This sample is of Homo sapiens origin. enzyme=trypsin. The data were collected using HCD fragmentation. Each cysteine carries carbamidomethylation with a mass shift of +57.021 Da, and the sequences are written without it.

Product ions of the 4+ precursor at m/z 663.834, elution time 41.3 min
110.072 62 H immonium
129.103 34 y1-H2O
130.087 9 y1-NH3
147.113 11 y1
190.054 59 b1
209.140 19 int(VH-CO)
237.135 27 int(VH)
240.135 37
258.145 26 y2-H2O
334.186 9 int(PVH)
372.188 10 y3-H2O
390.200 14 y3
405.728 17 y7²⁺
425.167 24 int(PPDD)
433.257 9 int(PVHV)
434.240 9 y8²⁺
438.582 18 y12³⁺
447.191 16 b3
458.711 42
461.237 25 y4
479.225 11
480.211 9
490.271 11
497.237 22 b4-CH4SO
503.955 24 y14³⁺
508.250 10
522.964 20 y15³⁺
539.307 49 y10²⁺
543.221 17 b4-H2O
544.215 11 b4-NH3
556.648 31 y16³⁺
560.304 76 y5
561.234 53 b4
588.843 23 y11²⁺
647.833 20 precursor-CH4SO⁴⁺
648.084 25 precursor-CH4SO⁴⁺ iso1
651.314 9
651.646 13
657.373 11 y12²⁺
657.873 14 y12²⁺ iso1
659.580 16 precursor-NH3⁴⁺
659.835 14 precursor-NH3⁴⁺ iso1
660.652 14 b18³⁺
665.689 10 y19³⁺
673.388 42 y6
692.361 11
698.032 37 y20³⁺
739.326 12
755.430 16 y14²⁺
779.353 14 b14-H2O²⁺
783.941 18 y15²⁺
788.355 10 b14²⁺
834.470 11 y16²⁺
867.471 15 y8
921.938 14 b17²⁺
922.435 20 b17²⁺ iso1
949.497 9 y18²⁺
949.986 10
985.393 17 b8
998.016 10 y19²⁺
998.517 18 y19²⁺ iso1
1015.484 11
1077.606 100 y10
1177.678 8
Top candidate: [Acetyl]-M[Oxidation]EKNPPDDTGPVHVPLGHIVANEK (confidence 99%)
Modifications: acetylation on the N-terminus and oxidation on M1; Calculated monoisotopic mass: 2651.3014 Da; Backbone bonds with an ion: 18 of 23; Protein: Fanconi anemia core complex-associated protein 24 (FAAP24, Q9BTP7); Location: 1-24; Species: Homo sapiens; Observed mass: 2651.307 Da